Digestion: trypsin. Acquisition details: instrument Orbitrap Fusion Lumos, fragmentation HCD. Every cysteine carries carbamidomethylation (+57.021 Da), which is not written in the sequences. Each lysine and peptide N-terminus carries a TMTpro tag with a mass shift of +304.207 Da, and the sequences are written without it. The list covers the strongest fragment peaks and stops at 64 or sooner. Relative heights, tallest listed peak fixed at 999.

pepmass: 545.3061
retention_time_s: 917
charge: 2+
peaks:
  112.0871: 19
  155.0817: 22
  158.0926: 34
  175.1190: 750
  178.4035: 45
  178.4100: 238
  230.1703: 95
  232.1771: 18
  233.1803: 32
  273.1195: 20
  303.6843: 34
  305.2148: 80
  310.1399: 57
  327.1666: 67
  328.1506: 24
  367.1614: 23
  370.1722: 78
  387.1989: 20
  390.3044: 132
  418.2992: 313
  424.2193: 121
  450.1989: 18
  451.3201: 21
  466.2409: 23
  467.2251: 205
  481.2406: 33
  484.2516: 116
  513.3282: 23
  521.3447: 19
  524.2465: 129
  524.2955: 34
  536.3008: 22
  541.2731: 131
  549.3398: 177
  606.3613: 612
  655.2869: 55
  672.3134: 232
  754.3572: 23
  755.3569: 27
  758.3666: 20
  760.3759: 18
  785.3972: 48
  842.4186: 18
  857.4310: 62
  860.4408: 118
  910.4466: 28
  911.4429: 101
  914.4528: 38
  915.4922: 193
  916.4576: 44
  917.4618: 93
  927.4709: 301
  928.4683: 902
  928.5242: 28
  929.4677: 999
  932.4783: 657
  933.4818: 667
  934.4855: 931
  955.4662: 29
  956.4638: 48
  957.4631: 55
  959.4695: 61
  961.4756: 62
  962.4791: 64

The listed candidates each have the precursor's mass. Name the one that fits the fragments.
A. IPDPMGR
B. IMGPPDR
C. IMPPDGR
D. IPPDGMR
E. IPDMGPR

It's B: IMGPPDR. Tally of matched b and y ions: 4 for A, 9 for B, 6 for C, 4 for D and 4 for E.

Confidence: very strong, 99%
Annotation:
175.1190  y1
387.1989  y3
484.2516  y4
541.2731  y5
672.3134  y6
418.2992  b1
549.3398  b2
606.3613  b3
915.4922  b6
158.0926  y1-NH3
273.1195  y2-NH3
370.1722  y3-NH3
466.2409  y4-H2O
467.2251  y4-NH3
524.2465  y5-NH3
655.2869  y6-NH3
328.1506  y6-NH3^2
390.3044  a1
521.3447  a2
536.3008  precursor-H2O^2
310.1399  internal PPD
367.1614  internal GPPD
112.0871  imm R-NH3
305.2148  intact tag